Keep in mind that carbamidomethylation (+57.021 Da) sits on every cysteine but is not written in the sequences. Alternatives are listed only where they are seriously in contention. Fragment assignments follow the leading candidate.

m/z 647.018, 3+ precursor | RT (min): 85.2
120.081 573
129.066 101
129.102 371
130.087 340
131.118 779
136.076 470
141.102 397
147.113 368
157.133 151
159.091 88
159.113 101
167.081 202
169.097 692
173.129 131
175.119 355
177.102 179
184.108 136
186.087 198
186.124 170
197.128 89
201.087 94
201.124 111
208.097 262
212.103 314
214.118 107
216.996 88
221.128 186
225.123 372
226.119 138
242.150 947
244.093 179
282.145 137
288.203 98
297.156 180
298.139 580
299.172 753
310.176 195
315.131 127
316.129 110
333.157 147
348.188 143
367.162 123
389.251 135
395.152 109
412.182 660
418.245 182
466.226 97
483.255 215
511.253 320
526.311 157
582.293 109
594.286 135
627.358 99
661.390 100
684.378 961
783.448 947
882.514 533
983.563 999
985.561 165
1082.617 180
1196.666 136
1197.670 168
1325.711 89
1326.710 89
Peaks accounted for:
- 120.081: immonium F
- 141.102: internal PA-CO
- 169.097: internal PA
- 173.129: internal VT-CO
- 175.119: y1
- 186.087: internal QG
- 186.124: y3-H2O(2+)
- 201.087: internal AE
- 201.124: internal VT
- 214.118: internal NV
- 225.123: b2-NH3
- 242.150: b2
- 244.093: internal EN
- 282.145: b3-NH3
- 288.203: y2
- 298.139: internal PAE
- 299.172: b3
- 315.131: internal AEN
- 333.157: internal QGF
- 389.251: y3
- 412.182: internal PAEN
- 511.253: internal PAENV
- 526.311: y4
- 627.358: y5
- 684.378: y6
- 783.448: y7
- 882.514: y8
- 983.563: y9
- 1196.666: y11
- 1197.670: y11 isotope
- 1325.711: y12
- 1326.710: y12 isotope
Match: LQGFPAENVTVVGTHTLR
Probability: 99%
Modified residues: none
Formula: C86H139N25O26
Matched intensity: 64%
Bonds covered: 13 of 17
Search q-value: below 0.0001
Protein match: Exopolyphosphatase (ppx, B4EY93)
Position in protein: 79-96
Taxon: Proteus mirabilis
Order taken from the database: L1-Q2, F4-A6, N8-V9

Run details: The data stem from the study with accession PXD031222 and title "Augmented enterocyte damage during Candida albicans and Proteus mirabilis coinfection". Organisms in this study: Candida albicans and Proteus mirabilis HI4320. The sample: strain: HI4320; medium: KBM cell culture medium; treatment: none (unconditioned medium); time: 5 h. Protease for the digest: trypsin. Instrument of acquisition: Q Exactive HF.